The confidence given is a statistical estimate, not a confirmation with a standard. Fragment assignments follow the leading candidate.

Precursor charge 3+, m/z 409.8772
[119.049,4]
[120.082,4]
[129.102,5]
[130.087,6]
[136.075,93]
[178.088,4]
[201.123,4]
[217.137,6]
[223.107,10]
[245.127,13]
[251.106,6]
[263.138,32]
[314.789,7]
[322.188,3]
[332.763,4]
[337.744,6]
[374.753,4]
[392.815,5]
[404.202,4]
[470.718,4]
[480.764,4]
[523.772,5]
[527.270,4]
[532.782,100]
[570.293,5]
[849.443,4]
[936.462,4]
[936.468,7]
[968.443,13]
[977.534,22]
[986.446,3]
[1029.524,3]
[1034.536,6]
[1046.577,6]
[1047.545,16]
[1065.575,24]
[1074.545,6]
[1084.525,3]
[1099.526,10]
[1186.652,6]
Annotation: -
Candidate: unassigned
Observed mass: 1226.610 Da

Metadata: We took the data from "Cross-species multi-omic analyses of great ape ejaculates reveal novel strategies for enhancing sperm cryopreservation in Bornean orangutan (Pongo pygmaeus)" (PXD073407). Organisms in this study: Pan troglodytes and Pongo pygmaeus. Experimental condition: material: sperm cells. Enzymatic digestion was performed using trypsin. Instrument | Orbitrap Fusion.